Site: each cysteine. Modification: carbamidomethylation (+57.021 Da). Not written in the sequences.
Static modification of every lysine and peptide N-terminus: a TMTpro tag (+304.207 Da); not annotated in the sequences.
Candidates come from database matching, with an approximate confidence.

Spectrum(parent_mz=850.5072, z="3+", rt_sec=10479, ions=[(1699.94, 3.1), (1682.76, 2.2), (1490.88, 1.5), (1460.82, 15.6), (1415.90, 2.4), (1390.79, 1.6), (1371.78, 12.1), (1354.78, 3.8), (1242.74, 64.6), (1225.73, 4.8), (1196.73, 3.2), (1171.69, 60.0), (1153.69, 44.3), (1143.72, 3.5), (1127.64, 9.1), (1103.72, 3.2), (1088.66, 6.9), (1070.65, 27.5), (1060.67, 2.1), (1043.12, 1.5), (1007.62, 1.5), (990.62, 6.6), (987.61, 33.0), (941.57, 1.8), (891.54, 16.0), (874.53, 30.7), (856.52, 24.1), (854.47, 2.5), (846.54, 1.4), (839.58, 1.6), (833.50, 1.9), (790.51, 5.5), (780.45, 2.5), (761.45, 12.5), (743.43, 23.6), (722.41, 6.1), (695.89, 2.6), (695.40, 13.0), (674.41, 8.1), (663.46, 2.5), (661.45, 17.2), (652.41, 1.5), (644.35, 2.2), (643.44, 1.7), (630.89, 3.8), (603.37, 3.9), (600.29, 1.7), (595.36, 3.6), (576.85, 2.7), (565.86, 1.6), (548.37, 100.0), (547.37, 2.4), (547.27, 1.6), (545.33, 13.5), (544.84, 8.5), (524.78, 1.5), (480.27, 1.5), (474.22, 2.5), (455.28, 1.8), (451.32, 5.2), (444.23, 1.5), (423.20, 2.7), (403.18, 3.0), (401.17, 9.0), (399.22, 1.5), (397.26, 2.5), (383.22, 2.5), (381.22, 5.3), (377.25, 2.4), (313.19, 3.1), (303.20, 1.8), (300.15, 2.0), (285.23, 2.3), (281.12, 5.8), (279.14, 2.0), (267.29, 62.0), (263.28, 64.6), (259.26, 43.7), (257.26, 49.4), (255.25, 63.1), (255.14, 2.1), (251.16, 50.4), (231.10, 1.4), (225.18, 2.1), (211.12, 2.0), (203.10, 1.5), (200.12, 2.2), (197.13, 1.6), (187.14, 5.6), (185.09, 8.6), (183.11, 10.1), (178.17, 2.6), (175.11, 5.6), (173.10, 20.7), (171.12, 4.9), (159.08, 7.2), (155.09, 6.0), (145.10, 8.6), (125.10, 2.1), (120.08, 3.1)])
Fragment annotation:
m/z 451.32: y1+
m/z 548.37: y2+
m/z 661.45: y3+
m/z 891.54: y5+
m/z 603.37: b4+
m/z 674.41: b5+
m/z 761.45: b6+
m/z 874.53: b7+
m/z 987.61: b8+
m/z 1088.66: b9+
m/z 1460.82: b13+
m/z 643.44: y3-H2O+
m/z 743.43: b6-H2O+
m/z 856.52: b7-H2O+
m/z 1070.65: b9-H2O+
m/z 1171.69: b10-H2O+
m/z 1242.74: b11-H2O+
m/z 1371.78: b12-H2O+
m/z 1060.67: a9+
m/z 185.09: int TT-H2O
m/z 203.10: int TT
m/z 231.10: int TE
m/z 300.15: int EAV
m/z 399.22: int EAVV
Assignment: AAGVASLLTTAEAVVTEIPK
ID confidence: very strong
Mods: only the fixed ones | Elemental formula: C102[13C]14H199N23[15N]4O35 | Calculated mass: 2548.4973 Da | Mass error: +1.0 ppm | Share of listed intensity explained: 43% | Cleavages seen: 11 of 19 | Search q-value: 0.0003 | Precursor neutral mass: 2548.500 Da | Stretches of unproven order: A1-V4, T10-A13, T16-E17

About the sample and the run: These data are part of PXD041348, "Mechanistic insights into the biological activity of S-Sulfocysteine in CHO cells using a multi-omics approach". The sample was prepared from Cricetulus griseus. Sample details: run type: fraction series; strain: CHO-K1 GS; material: cells; extract: tryptic peptides, high pH reversed-phase fraction; fraction: fraction 3. Protease for the digest: trypsin. MS used: timsTOF Pro.